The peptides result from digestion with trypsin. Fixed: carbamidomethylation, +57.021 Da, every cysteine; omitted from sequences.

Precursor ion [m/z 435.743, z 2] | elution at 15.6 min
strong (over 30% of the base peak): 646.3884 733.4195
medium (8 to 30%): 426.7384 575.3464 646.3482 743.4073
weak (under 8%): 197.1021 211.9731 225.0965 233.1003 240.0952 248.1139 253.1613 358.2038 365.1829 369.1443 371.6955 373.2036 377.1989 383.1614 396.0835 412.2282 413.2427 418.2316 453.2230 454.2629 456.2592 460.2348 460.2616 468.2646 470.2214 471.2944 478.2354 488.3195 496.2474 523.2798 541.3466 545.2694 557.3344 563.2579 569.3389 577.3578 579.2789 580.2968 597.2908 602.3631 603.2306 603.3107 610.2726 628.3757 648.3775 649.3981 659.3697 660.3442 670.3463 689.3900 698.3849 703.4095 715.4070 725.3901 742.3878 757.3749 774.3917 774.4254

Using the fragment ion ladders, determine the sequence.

The precursor ion (m/z 435.743, charge 2+) has a neutral mass of 869.471 Da.

Start at 19.018 (water plus a proton) and follow the y series from the C-terminus:
y ion 488.3195: +469.3017 = a stretch that the mass alone does not identify
y ion 575.3464: +87.0269 = S
y ion 646.3884: +71.0420 = A
y ion 733.4195: +87.0311 = S
The whole peptide (MH+) lies 137.06 above the last y ion, matching H

b series from the N-terminal end, starting value H+ (1.007):
b2 225.0965: +224.0892 = a mass that would fit H + S
b4 383.1614: +158.0649 = a mass that would fit A + S, or G + T
b5 496.2474: +113.0860 = L/I
b6 597.2908: +101.0434 = T
Subtract the last b ion from the whole peptide (MH+, less water): 255.18 = a mass that would fit R + V

Sequence with mass gaps: HSASLT[gap 255.18]. Each L may be isoleucine.

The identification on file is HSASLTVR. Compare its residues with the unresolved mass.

255.18 = VR (calculated 255.170)
The peptide's calculated mass is 869.472 Da.

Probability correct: 99%
Fragment assignments: 733.4195: y(7); 646.3884: y(6); 575.3464: y(5); 426.7384: p-18^2+; 488.3195: y(4); 715.4070: y(7)-18; 496.2474: b(5); 225.0965: b(2); 628.3757: y(6)-18; 597.2908: b(6); 358.2038: y(3)-17; 478.2354: b(5)-18; 471.2944: y(4)-17; 383.1614: b(4); 579.2789: b(6)-18; 197.1021: a(2); 557.3344: y(5)-18; 373.2036: int. ASLT